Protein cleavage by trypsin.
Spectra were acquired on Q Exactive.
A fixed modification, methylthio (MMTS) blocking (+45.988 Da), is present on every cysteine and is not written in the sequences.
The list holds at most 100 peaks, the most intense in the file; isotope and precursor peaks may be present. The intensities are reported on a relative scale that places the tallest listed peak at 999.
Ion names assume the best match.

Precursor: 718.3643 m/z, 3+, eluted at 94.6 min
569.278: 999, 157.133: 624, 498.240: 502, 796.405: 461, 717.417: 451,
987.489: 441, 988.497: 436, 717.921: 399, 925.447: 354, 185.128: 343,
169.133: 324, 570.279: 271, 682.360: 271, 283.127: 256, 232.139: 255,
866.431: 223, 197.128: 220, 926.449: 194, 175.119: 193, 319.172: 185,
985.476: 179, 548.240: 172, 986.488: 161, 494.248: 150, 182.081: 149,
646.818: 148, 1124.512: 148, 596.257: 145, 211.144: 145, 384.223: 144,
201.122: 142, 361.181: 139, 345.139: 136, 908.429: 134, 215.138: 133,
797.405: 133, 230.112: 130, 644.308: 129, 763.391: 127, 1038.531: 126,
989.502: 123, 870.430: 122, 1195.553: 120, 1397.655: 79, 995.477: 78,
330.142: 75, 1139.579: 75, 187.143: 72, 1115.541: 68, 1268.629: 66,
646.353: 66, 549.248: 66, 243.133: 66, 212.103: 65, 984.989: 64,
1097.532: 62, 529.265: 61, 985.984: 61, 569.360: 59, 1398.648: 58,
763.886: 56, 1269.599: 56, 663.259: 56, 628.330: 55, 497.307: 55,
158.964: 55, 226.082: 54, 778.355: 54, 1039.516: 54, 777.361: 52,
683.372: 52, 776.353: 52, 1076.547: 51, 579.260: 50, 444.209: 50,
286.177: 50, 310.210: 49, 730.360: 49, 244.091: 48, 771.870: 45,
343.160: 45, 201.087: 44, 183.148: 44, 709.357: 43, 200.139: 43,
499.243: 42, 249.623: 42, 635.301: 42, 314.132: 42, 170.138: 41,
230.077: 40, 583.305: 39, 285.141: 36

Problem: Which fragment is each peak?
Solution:
175.119: y1 +R
232.139: y2 +G
361.181: y3 +E
498.240: y4 +H
249.623: y4²⁺
569.278: y5 +A
285.141: y5²⁺
682.360: y6 +I
796.405: y7 +N
925.447: y8 +E
1038.531: y9 +L
1139.579: y10 +T
1268.629: y11 +E
1397.655: y12 +E
763.391: y13²⁺ +K
870.430: y15²⁺ +DV
984.989: y17²⁺ +TQ
185.128: b2 +AL
286.177: b3 +T
529.265: b5 +QD
628.330: b6 +V
1115.541: b10
908.429: y8-NH3
1097.532: b10-H2O
157.133: a2
187.143: int. LT-CO
197.128: int. LT-H2O
212.103: int. TQ-H2O
215.138: int. LT
230.112: int. TQ
243.133: int. LE
244.091: int. QD
343.160: int. QDV
345.139: int. TQD
444.209: int. TQDV
499.243: y4 isotope
570.279: y5 isotope
763.886: y13²⁺ isotope
797.405: y7 isotope
926.449: y8 isotope
1398.648: y12 isotope

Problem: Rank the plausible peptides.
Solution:
#1 ALTQDVKEETLENIAHEGR, probability 99%